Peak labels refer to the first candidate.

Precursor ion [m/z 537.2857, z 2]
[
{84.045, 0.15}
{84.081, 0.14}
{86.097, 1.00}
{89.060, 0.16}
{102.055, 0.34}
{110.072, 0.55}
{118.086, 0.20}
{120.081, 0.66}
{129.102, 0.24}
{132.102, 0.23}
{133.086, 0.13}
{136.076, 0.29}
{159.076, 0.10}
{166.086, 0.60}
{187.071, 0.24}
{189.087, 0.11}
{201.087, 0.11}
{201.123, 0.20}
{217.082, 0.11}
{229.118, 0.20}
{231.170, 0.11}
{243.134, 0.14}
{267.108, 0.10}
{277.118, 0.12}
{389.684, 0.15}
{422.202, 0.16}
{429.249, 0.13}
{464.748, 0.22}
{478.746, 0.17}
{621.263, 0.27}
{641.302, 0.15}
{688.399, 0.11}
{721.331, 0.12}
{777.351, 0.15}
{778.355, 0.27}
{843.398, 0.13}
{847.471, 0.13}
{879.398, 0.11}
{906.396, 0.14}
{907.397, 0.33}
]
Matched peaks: y1+ 118.086; y2+ 231.170; y7++ 429.249; b2+ 217.082; b7+ 843.398; b7++ 422.202; b8++ 478.746; a2+ 189.087; imm E-H2O 84.045; imm K-NH3 84.081; imm L/I 86.097; imm E 102.055; imm H 110.072; imm F 120.081
Best candidate: SEHKVFDLV
Probability: 90%
Also possible: n/a
Modified residues: none | Matched intensity: 44% | Cleavages seen: 3 of 8 | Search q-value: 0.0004 | Source protein: Fanconi anemia group D2 protein (FANCD2, Q9BXW9) | Species: Homo sapiens | Residues the ladder does not order: S1-E2, H3-D7

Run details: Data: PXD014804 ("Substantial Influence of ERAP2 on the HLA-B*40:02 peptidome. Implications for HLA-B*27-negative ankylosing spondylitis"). Organism(s): Homo sapiens. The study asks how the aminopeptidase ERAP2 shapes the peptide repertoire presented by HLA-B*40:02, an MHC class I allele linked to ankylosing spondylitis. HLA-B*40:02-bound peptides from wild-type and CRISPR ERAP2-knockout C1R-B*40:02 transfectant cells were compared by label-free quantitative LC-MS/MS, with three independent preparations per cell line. Digestion protocol: none (no protease). Instrument used: Q Exactive. Fragmentation used: HCD.